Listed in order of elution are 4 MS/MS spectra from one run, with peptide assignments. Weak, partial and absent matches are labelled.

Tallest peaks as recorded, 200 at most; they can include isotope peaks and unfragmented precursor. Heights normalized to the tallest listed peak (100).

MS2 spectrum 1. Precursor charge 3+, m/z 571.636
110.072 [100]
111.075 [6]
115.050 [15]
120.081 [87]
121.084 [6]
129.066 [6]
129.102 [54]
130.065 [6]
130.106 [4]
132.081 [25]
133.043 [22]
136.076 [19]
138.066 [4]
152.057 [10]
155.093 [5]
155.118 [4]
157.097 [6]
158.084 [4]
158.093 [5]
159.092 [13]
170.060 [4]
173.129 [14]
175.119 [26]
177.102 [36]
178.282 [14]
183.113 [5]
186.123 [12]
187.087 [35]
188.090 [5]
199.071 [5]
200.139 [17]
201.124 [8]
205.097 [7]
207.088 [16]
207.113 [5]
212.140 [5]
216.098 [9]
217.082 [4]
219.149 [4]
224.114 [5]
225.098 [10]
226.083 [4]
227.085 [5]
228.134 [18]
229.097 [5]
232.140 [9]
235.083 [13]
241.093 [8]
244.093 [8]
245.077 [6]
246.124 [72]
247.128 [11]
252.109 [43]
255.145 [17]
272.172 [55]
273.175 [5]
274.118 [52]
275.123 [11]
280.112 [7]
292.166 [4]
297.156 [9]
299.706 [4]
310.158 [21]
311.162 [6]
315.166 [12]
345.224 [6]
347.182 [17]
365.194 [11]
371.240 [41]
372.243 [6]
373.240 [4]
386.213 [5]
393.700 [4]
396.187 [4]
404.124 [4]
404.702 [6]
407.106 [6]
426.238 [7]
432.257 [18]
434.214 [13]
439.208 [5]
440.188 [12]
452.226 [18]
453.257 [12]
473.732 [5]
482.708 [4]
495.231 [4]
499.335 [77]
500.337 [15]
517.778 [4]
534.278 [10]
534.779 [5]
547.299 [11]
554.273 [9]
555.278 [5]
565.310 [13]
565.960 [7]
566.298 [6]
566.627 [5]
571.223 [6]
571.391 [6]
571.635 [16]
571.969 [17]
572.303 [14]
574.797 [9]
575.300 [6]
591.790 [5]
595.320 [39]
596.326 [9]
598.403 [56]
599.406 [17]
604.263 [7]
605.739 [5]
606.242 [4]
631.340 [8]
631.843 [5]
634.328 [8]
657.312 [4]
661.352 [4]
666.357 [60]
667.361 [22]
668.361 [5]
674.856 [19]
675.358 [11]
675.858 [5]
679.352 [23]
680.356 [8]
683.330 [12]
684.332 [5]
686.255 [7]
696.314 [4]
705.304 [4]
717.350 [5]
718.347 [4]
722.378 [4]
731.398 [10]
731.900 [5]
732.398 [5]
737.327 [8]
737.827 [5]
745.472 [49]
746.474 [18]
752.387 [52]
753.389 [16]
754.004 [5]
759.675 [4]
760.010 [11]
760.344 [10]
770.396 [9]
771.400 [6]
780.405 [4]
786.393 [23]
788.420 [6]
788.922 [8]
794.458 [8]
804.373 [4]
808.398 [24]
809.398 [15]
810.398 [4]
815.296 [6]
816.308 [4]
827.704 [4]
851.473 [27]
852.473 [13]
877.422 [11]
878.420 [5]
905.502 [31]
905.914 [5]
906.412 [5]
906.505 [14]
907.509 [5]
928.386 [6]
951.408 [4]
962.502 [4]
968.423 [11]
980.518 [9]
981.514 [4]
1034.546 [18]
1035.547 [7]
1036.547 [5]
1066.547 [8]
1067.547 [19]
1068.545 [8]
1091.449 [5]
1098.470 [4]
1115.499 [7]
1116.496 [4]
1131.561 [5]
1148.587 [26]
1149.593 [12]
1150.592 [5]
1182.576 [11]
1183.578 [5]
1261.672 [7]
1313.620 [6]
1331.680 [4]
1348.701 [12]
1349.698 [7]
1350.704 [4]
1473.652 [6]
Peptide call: HNLSLNEC[Carbamidomethyl]FVKVPR
Conf.: 99%
Alternative assignments: none
Calculated mass: 1711.8828 Da | Matched intensity: 52% | Bonds covered: 13 of 13 | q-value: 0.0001 | Order not shown by the fragments: none
What each peak is:
110.072,H immonium
111.075,H immonium isotope
120.081,F immonium
121.084,F immonium isotope
133.043,C(cam) immonium
158.093,y1-NH3
173.129,internal LS-CO
175.119,y1
183.113,internal LS-H2O
186.123,y3++
200.139,internal NL-CO
201.124,internal LS
216.098,internal NE-CO
224.114,a2
226.083,internal NE-H2O
228.134,internal NL
235.083,b2-NH3
244.093,internal NE
252.109,b2
255.145,y2-NH3
272.172,y2
273.175,y2 isotope
297.156,internal NLS-H2O
299.706,y5++
315.166,internal NLS
347.182,b3-H2O
365.194,b3
371.240,y3
372.243,y3 isotope
373.240,y6++
396.187,b7-NH3++
404.124,internal NEC[Carbamidomethyl]
404.702,b7++
434.214,b4-H2O
452.226,b4
453.257,y7++
499.335,y4
500.337,y4 isotope
517.778,y8++
547.299,b5-H2O
565.310,b5
565.960,precursor-NH3+++
566.298,precursor-NH3+++ isotope
566.627,precursor-NH3+++ 2nd isotope
571.635,precursor+++
571.969,precursor+++ isotope
572.303,precursor+++ 2nd isotope
574.797,y9++
575.300,y9++ isotope
598.403,y5
599.406,y5 isotope
631.340,y10++
631.843,y10++ isotope
674.856,y11++
675.358,y11++ isotope
675.858,y11++ 2nd isotope
679.352,b6
680.356,b6 isotope
731.398,y12++
731.900,y12++ isotope
732.398,y12++ 2nd isotope
745.472,y6
746.474,y6 isotope
780.405,a7
788.420,y13++
788.922,y13++ isotope
808.398,b7
809.398,b7 isotope
810.398,b7 2nd isotope
905.502,y7
906.505,y7 isotope
907.509,y7 2nd isotope
968.423,b8
1034.546,y8
1035.547,y8 isotope
1036.547,y8 2nd isotope
1098.470,b9-NH3
1115.499,b9
1116.496,b9 isotope
1131.561,y9-NH3
1148.587,y9
1149.593,y9 isotope
1150.592,y9 2nd isotope
1261.672,y10
1331.680,y11-NH3
1348.701,y11
1349.698,y11 isotope
1350.704,y11 2nd isotope
Likely co-fragmented peptide: SWVGFSGGQHHTVC[Carbamidomethyl]MDSEGKAYSLGR [z=5] - y2 232.140, b2 274.118, y3 345.224, y4 432.257, y5 595.320, y6 666.357, y8 851.473, b9 906.412, y9 980.518, y10 1067.547, y11 1182.576, y12 1313.620, y13 1473.652

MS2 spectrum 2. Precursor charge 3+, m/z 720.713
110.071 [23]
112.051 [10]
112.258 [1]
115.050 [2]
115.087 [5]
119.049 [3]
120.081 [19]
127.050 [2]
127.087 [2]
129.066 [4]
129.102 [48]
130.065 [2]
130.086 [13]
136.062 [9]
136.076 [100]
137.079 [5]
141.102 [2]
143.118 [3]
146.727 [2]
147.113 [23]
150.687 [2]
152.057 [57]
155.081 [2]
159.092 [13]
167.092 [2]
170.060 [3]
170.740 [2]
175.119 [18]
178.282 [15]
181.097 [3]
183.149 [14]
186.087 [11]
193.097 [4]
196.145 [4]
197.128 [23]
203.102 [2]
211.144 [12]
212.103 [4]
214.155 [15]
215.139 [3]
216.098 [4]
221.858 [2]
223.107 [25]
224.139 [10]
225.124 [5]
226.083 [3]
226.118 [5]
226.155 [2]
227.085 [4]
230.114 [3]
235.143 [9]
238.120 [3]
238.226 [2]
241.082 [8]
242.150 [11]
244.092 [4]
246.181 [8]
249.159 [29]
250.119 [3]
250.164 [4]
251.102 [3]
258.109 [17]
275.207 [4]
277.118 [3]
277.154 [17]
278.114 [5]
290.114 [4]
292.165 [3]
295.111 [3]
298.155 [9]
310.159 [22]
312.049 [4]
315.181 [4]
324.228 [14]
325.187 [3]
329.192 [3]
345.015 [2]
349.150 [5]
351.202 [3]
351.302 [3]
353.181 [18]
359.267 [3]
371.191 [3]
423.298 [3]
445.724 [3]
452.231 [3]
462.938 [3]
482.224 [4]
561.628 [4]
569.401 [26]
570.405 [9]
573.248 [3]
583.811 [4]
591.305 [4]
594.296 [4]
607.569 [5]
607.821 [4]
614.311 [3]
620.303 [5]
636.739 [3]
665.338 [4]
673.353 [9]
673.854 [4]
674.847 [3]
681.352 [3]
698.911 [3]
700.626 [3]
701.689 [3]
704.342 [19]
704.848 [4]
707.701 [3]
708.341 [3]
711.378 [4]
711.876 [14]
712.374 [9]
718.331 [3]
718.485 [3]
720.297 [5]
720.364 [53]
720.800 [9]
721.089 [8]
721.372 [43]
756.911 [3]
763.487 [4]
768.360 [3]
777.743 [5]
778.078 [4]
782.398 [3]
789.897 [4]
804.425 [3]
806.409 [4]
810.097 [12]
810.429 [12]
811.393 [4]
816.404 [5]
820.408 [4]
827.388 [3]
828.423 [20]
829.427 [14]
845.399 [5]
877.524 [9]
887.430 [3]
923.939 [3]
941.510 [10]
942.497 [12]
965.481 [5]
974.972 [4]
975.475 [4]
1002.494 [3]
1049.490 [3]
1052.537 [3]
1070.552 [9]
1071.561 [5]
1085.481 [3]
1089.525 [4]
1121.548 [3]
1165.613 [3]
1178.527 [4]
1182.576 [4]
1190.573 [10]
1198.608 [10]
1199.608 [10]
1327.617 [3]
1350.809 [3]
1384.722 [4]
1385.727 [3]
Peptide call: LYGQWKNETYNGHPLLVK
Conf.: 90%
Alternative assignments: none
Calculated mass: 2159.1164 Da | Matched intensity: 29% | Bonds covered: 10 of 17 | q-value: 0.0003 | Order not shown by the fragments: L1-Y2, G3-W5, E8-Y10, G12-H13, P14-L15
What each peak is:
110.071,H immonium
129.102,y1-H2O
130.086,y1-NH3
136.076,Y immonium
137.079,Y immonium isotope
147.113,y1
159.092,W immonium
246.181,y2
249.159,a2
250.164,a2 isotope
277.154,b2
324.228,internal PLL
349.150,internal YGQ
359.267,y3
423.298,internal PLLV
445.724,b7++
569.401,y5
570.405,y5 isotope
756.911,y13++
763.487,y7
877.524,y8
942.497,y16++
1384.722,y12
1385.727,y12 isotope

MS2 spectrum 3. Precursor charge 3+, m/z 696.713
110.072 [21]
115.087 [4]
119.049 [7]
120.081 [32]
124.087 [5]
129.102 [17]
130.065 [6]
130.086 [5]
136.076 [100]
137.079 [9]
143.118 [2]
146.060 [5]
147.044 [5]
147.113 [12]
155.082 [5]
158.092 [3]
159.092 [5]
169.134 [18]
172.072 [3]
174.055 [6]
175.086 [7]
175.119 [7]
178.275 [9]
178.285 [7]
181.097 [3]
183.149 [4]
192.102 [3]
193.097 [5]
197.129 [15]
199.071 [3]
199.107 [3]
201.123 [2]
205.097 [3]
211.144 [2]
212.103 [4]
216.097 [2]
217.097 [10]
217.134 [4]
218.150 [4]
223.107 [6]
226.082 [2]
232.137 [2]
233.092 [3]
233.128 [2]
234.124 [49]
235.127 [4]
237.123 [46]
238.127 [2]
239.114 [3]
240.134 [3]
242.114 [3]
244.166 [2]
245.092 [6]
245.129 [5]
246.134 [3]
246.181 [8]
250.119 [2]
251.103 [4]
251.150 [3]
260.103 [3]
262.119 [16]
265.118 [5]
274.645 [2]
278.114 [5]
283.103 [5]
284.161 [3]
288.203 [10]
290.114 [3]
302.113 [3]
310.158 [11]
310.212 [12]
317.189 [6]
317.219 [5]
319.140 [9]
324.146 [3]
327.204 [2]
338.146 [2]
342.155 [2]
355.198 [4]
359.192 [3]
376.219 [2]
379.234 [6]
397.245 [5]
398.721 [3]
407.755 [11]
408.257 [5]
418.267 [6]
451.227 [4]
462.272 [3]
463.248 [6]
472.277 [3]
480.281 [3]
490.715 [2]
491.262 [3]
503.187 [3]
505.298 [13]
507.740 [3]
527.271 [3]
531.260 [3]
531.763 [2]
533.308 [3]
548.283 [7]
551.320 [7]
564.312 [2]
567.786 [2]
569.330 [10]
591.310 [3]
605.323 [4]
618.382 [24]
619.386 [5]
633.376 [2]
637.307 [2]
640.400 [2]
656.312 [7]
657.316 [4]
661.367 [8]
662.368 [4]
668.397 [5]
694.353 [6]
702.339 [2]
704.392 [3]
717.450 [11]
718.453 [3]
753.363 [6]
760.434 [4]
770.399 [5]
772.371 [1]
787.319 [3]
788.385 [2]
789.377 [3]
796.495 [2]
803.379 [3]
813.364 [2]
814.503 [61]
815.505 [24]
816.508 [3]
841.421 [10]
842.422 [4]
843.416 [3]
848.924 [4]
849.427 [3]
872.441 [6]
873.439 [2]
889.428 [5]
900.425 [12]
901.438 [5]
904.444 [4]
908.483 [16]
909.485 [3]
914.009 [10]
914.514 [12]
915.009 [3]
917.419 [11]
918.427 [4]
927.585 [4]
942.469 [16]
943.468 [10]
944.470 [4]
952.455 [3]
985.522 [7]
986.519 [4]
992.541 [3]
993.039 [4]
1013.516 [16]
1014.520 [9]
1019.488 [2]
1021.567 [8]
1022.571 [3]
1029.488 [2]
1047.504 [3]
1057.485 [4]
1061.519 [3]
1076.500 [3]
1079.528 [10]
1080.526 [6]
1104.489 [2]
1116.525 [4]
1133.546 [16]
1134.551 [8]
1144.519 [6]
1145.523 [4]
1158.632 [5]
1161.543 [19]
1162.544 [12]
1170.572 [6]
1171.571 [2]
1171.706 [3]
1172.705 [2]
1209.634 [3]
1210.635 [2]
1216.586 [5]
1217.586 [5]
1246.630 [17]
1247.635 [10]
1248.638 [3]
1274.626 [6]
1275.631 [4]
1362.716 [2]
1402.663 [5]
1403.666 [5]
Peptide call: NFGAQNREPFIPVLSTAVK
Conf.: 99%
Alternative assignments: none
Calculated mass: 2087.1164 Da | Matched intensity: 39% | Bonds covered: 14 of 18 | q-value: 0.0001 | Order not shown by the fragments: N1-F2, A4-R7
What each peak is:
120.081,F immonium
129.102,y1-H2O
130.086,y1-NH3
147.113,y1
201.123,y4-NH3++
234.124,a2
235.127,a2 isotope
245.092,b2-NH3
246.181,y2
262.119,b2
302.113,b3-NH3
310.212,internal IPV
317.219,y3
319.140,b3
359.192,internal STAV
397.245,internal PVLS
407.755,y8++
408.257,y8++ isotope
418.267,y4
505.298,y5
507.740,b9++
569.330,internal PVLSTA
618.382,y6
619.386,y6 isotope
717.450,y7
718.453,y7 isotope
788.385,b7
796.495,y8-H2O
814.503,y8
815.505,y8 isotope
816.508,y8 2nd isotope
889.428,a8
914.009,y17++
914.514,y17++ isotope
915.009,y17++ 2nd isotope
917.419,b8
918.427,b8 isotope
927.585,y9
1133.546,a10
1134.551,a10 isotope
1144.519,b10-NH3
1145.523,b10-NH3 isotope
1161.543,b10
1162.544,b10 isotope
1171.706,y11
1172.705,y11 isotope
1246.630,a11
1247.635,a11 isotope
1248.638,a11 2nd isotope
1274.626,b11
1275.631,b11 isotope

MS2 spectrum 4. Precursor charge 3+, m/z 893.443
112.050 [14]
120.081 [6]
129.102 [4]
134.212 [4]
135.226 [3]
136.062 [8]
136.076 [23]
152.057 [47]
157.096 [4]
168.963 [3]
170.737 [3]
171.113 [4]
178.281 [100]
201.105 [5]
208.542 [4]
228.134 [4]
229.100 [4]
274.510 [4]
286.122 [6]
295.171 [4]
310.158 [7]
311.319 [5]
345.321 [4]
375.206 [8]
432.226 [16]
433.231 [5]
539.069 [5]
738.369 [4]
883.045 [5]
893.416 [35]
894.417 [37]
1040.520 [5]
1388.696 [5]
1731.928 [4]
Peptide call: unknown

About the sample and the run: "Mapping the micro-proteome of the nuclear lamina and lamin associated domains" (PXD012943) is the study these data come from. The analysed material came from Mus musculus. The protease used was trypsin. How were the spectra acquired? On LTQ Orbitrap, using HCD.